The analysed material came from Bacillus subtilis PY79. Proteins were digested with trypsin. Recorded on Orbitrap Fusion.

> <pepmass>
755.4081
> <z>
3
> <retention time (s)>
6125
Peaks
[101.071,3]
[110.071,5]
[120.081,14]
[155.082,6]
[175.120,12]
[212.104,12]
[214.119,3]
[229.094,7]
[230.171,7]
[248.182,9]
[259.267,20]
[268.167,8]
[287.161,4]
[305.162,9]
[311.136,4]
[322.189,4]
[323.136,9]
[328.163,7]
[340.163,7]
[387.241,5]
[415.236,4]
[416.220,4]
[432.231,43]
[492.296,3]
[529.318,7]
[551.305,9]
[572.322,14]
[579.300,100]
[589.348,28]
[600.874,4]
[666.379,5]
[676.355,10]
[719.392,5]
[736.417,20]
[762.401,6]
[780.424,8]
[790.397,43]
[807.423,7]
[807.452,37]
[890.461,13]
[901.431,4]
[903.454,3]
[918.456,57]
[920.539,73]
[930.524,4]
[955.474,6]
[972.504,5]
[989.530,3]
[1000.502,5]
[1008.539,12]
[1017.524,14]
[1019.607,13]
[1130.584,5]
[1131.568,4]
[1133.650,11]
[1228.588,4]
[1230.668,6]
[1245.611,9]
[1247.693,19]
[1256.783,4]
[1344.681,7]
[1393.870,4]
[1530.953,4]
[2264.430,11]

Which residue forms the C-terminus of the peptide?
Arginine, R.

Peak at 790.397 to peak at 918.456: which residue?
Subtraction gives 128.059, which matches the residue mass of glutamine (Q) (128.059).

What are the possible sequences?
  [+229.1629]-SDFPNQVNNVLAFPGIFR: confident

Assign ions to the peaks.
101.071 imm. Q, 120.081 imm. F, 155.082 PG internal, 175.120 y1, 212.104 PN internal, 214.119 VN internal, 229.094 NN internal, 230.171 intact tag, 268.167 PGI internal, 305.162 y2-NH3, 322.189 y2, 328.163 VNN internal, 340.163 PNQ internal, 415.236 FPGI internal, 432.231 b2, 492.296 y4, 551.305 a3, 572.322 y5-NH3, 579.300 b3, 589.348 y5, 676.355 b4, 719.392 y6-NH3, 736.417 y6, 762.401 a5, 790.397 b5, 807.452 y7, 890.461 a6, 901.431 b6-NH3, 918.456 b6, 920.539 y8, 989.530 a7, 1000.502 b7-NH3, 1017.524 b7, 1019.607 y9, 1131.568 b8, 1133.650 y10, 1228.588 b9-NH3, 1230.668 y11-NH3, 1245.611 b9, 1247.693 y11, 1344.681 b10

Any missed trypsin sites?
None.

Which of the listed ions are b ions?
b2, b3, b4, b5, b6, b7, b8, b9 and b10.

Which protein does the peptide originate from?
Bifunctional malic/malolactic enzyme (ytsJ, O34962), residues 309 to 326.

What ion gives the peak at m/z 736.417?
Peak m/z 736.417 -> y6: the last 6 residues (FPGIFR), charge 1+.